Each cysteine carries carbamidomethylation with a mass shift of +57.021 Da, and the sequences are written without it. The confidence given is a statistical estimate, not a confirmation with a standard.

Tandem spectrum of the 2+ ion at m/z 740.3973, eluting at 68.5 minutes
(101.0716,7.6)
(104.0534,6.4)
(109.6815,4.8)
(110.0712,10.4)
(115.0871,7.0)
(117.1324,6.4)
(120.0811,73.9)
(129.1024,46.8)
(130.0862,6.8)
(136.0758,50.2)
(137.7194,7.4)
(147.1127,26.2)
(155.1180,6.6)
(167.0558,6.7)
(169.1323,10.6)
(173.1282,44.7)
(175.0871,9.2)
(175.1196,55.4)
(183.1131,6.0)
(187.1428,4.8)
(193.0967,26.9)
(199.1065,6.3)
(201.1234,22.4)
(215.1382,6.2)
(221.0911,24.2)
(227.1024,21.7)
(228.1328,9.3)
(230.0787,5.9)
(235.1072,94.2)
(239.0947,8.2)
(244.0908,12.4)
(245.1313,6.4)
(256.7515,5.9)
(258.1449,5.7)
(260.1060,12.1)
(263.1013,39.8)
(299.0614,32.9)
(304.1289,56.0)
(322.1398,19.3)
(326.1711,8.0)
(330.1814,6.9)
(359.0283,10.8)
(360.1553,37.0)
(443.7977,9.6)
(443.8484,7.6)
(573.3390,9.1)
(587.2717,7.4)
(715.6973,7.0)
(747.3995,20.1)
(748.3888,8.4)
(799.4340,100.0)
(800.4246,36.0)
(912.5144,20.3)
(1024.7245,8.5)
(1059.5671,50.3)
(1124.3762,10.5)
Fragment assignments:
m/z 175.1196: y1 +R
m/z 573.3390: y5
m/z 799.4340: y7 +PE
m/z 912.5144: y8 +I
m/z 1059.5671: y9 +F
m/z 221.0911: b2 +GY
m/z 322.1398: b3 +T
m/z 304.1289: b3-H2O
m/z 193.0967: a2
m/z 173.1282: internal TV-CO
m/z 183.1131: internal TV-H2O
m/z 199.1065: internal PE-CO
m/z 201.1234: internal TV
m/z 227.1024: internal PE
m/z 326.1711: internal PEV
m/z 120.0811: immonium F
m/z 136.0758: immonium Y
Sequence: GYTVFIPEVLADR 0.99
PTMs: none; Molecular formula: C69H106N16O20; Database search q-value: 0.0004; Neutral mass: 1478.780 Da; Order taken from the database: G1-Y2, P7-E8, V9-D12

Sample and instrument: Sample conditions: material: cell pellet. The sample was digested using trypsin. Instrument | Q Exactive.